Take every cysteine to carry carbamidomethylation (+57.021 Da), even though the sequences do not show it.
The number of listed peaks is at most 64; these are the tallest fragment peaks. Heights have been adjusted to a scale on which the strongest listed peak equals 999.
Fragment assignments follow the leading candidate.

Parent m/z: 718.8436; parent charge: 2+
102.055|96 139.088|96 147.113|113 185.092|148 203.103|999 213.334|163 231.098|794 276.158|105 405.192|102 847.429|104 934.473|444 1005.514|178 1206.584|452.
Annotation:
  102.055 E immonium
  147.113 y1
  203.103 a2
  231.098 b2
  276.158 y2
  405.192 y3
  847.429 y7
  934.473 y8
  1005.514 y9
  1206.584 y11
Leading candidate: TENSASDLTLEEK (0.99)
Precursor mass error: +3.3 ppm
Share of listed intensity explained: 89%
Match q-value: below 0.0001
Observed mass: 1435.673 Da

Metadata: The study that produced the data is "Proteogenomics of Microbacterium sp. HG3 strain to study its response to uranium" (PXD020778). Sample species: Microbacterium sp. The sample: strain: HG3. Digestion of the proteins employed trypsin. Acquired on Q Exactive HF.